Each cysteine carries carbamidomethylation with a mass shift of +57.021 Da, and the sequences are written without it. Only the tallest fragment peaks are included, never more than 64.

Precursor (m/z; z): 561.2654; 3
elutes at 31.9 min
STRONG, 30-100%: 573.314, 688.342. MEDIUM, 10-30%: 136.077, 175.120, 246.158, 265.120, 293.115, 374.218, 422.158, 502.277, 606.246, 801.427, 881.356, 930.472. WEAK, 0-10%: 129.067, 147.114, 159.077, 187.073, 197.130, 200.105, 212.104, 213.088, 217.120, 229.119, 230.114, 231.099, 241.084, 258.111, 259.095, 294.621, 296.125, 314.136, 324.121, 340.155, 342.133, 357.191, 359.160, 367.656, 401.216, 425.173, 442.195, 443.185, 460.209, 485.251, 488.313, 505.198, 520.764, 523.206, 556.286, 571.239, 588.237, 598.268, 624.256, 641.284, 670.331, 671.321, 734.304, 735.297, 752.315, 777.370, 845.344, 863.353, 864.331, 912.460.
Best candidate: YEETTQELDAQQAR
P(correct): 99%
Formula: C69H108N20O29
Share of listed intensity explained: 85%
Bond coverage: 12 of 13
Taxon: Homo sapiens
Explained peaks: 136.08 (imm(Y)), 159.08 (int(DA-28)), 175.12 (y1), 187.07 (int(DA)), 200.11 (int(AQ)), 212.10 (int(TQ-18)), 213.09 (int(ET-18)), 229.12 (int(LD)), 230.11 (int(TQ)), 231.10 (int(ET)), 241.08 (int(EE-18)), 246.16 (y2), 258.11 (int(QE)), 259.10 (int(EE)), 265.12 (a2), 293.12 (b2), 357.19 (y3-17), 359.16 (int(TQE)), 374.22 (y3), 401.22 (y7(2+)), 422.16 (b3), 460.21 (int(ETTQ)), 485.25 (y4-17), 502.28 (y4), 505.20 (b4-18), 520.76 (y9-18(2+)), 523.21 (b4), 556.29 (y5-17), 573.31 (y5), 606.25 (b5-18), 624.26 (b5), 670.33 (y6-18), 671.32 (y6-17), 688.34 (y6), 734.30 (b6-18), 752.32 (b6), 801.43 (y7), 863.35 (b7-18), 864.33 (b7-17), 881.36 (b7), 912.46 (y8-18), 930.47 (y8)

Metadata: The sample was taken from Homo sapiens. Fragmentation by HCD.